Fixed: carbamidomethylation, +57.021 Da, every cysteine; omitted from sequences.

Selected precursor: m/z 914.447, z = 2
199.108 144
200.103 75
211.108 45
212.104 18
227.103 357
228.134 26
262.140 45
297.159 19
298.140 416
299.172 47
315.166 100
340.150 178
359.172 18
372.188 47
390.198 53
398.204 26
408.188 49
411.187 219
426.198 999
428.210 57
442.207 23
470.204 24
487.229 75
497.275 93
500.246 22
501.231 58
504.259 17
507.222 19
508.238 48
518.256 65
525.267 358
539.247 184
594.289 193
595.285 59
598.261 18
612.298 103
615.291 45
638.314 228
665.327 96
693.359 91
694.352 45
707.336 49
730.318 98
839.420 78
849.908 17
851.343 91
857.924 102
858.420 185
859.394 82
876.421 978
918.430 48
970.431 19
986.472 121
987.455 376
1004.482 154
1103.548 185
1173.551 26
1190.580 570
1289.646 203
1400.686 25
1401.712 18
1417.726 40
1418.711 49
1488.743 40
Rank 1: [Acetyl]-APEAQVSVQPNFQQDK
Confidence in the match: 99%
Next best: none close
PTMs: acetylation on the N-terminus | Formula: C79H122N22O28 | Source protein: Prostaglandin-H2 D-isomerase (PTGDS, P41222)
Interpreted peaks: int(PE-CO) at 199.108, int(AQ) at 200.103, b2 at 211.108, int(PN) at 212.104, int(PE) at 227.103, int(QV) at 228.134, y2 at 262.140, int(PEA) at 298.140, int(AQV) at 299.172, int(QVS) at 315.166, b3 at 340.150, int(PNF) at 359.172, y3-H2O at 372.188, y3 at 390.198, b4 at 411.187, int(PEAQ) at 426.198, int(QPNF) at 487.229, y4-H2O at 500.246, y4-NH3 at 501.231, y4 at 518.256, int(PEAQV) at 525.267, b5 at 539.247, int(PEAQVS) at 612.298, int(PNFQQ) at 615.291, b6 at 638.314, y5 at 665.327, b7-H2O at 707.336, int(PNFQQD) at 730.318, y15^2 at 857.924, y15^2 M+1 at 858.420, y7-NH3 at 859.394, y7 at 876.421, y8-H2O at 986.472, y8-NH3 at 987.455, y8 at 1004.482, y9 at 1103.548, y10-NH3 at 1173.551, y10 at 1190.580, y11 at 1289.646, y12-NH3 at 1400.686, y13 at 1488.743

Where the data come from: Source organism: Homo sapiens. Fragmentation was done with HCD.